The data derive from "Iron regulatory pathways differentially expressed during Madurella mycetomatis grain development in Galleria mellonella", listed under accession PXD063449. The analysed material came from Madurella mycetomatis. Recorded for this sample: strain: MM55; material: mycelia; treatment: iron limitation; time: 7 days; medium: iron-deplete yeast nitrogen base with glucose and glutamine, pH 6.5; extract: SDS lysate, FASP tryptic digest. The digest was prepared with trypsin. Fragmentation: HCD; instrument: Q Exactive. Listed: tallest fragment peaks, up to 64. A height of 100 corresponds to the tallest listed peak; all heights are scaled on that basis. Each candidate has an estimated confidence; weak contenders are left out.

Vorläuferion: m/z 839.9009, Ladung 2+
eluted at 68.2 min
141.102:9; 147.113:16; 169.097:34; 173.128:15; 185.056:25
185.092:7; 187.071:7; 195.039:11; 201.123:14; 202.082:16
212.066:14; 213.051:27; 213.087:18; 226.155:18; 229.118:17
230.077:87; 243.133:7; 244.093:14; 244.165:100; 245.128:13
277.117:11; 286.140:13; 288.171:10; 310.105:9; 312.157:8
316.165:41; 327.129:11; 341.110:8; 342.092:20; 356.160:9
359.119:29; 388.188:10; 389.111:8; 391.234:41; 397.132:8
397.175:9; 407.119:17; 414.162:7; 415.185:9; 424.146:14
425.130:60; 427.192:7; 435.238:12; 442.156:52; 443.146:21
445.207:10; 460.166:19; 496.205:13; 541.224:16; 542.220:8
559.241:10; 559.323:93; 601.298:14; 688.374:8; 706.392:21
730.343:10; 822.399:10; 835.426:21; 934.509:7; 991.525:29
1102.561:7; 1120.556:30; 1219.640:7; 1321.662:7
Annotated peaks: y2 = 244.165, y5 = 559.323, b2 = 230.077, b4-H2O = 442.156, y3 = 391.234, int FPA = 316.165, int PA = 169.097, y10 = 1120.556, y9 = 991.525, b3 = 359.119, b2-NH3 = 213.051, y6 = 706.392, y7 = 835.426, b3-NH3 = 342.092, b4 = 460.166, y2-H2O = 226.155, int VE = 229.118, a2 = 202.082, y1 = 147.113, b5-H2O = 541.224, int TV-CO = 173.128, int NE = 244.093, b2-H2O = 212.066, int TV = 201.123, int VEG = 286.140, int FP = 245.128, int EF = 277.117, int EFPA = 445.207, b5 = 559.241, int PA-CO = 141.102, int EGVE = 415.185, b3-H2O = 341.110, y8 = 934.509, int EG = 187.071, y11 = 1219.640, y10-H2O = 1102.561
Likeliest peptide: DNETVEGVEFPAFPK (0.99)
Modified residues: none
Mass error: -0.8 ppm
Share of listed intensity explained: 72%
Bonds covered: 12 of 14
Protein: phosphoserine transaminase (MMYC01_208577, A0A175W2P4)
Protein's organism: Madurella mycetomatis
Neutral mass: 1677.787 Da
Termini: one end was not made by the enzyme
Order not shown by the fragments: D1-N2, P11-A12